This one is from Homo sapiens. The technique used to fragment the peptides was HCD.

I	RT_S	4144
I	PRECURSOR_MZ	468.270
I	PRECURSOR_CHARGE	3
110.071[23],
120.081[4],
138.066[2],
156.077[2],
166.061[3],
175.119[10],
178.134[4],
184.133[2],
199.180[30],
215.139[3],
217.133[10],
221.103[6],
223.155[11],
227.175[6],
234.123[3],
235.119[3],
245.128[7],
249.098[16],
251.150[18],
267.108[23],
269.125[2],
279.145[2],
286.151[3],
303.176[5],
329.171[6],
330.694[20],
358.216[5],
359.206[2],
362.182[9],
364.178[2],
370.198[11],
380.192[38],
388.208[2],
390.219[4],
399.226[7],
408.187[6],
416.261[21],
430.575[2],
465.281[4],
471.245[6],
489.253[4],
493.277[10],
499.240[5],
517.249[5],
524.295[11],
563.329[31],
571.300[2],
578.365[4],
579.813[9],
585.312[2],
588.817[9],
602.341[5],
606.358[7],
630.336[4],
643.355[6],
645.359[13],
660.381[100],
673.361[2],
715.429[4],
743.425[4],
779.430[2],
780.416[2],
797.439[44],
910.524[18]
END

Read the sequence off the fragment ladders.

Precursor neutral mass is 1401.788 Da (m/z 468.270, charge state 3+).

We read the y series from the C-terminus, starting from water plus a proton (19.018):
y1 175.119: +156.101 = R
y2 303.176: +128.057 = Q
y3 416.261: +113.085 = L/I
y4 563.329: +147.068 = F
y5 660.381: +97.052 = P
y6 797.439: +137.058 = H
y7 910.524: +113.085 = L/I
From the last y ion up to MH+: 492.27 = a gap (residues unknown)

The b ions, taken from the N-terminus, build up from a proton (1.007):
b2 227.175: +226.168 = a gap consistent with L/I + L/I
b4 493.277: +266.102 = a gap (could be E + H, in either order)
b5 606.358: +113.081 = L/I
b6 743.425: +137.067 = H

Reading, N- to C-terminus: [gap 226.168][gap 266.102]LHPFLQR (unresolved stretches are given as masses). L is written for L/I.

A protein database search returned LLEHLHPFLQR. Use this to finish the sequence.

Gap 226.168 -> LL (226.168)
Gap 266.102 -> EH (266.102)
Its calculated mass is 1401.788 Da, and the precursor gives 1401.788.

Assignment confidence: 99%
Ions assigned:
  110.071 imm. H
  120.081 imm. F
  175.119 y1
  199.180 a2
  217.133 int PF-CO
  223.155 int HL-CO
  227.175 b2
  235.119 int HP
  245.128 int PF
  249.098 int EH-H2O
  251.150 int HL
  267.108 int EH
  286.151 y2-NH3
  303.176 y2
  330.694 y5^2
  362.182 int LEH-H2O
  380.192 int LEH
  388.208 int HLH
  399.226 y6^2
  416.261 y3
  430.575 y10^3
  465.281 a4
  493.277 b4
  517.249 int EHLH
  524.295 y8^2
  563.329 y4
  578.365 a5
  579.813 y9-H2O^2
  588.817 y9^2
  606.358 b5
  643.355 y5-NH3
  645.359 y10^2
  660.381 y5
  743.425 b6
  780.416 y6-NH3
  797.439 y6
  910.524 y7